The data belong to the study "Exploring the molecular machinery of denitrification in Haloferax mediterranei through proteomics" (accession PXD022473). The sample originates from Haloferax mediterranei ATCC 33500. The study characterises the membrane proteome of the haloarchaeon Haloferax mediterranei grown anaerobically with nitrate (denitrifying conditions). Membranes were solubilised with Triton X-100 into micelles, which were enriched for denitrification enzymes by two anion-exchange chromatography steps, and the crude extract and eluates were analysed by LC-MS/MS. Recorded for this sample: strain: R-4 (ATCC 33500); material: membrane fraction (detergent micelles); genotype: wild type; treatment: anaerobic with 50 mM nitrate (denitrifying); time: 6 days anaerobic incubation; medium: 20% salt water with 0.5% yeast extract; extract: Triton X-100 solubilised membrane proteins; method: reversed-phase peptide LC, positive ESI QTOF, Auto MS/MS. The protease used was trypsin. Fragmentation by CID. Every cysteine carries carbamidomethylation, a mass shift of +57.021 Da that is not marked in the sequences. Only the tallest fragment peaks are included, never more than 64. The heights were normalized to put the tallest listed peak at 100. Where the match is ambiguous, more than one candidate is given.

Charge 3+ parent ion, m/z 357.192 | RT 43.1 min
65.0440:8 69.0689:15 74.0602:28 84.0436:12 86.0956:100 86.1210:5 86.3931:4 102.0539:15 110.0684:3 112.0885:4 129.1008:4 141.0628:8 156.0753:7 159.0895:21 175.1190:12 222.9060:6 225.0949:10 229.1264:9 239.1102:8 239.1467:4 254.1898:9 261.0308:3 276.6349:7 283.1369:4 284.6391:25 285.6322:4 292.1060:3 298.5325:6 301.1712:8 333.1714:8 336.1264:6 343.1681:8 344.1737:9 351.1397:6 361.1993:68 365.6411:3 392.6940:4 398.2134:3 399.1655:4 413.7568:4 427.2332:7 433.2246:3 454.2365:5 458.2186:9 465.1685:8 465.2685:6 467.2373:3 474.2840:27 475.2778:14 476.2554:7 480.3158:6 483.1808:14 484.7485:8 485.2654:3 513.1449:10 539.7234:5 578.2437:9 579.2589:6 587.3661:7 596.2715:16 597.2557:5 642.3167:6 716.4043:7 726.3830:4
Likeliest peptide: TDHELIWR (0.90)
Chemical formula: C48H72N14O14; Calculated monoisotopic mass: 1068.5352 Da; Intensity explained: 55%; Bonds covered: 7 of 7; Protein match: 2-oxoglutarate synthase subunit KorA (porA, I3R4C1); Location: 2-9; Measured neutral mass: 1068.554 Da
Annotated peaks: 74.0602: a1; 84.0436: imm E-H2O; 86.0956: imm L/I; 102.0539: imm E; 110.0684: imm H; 112.0885: imm R-NH3; 159.0895: imm W; 175.1190: y1; 336.1264: b3-H2O; 344.1737: y2-NH3; 361.1993: y2; 427.2332: y6++; 465.1685: b4-H2O; 474.2840: y3; 483.1808: b4; 484.7485: y7++; 587.3661: y4; 596.2715: b5; 716.4043: y5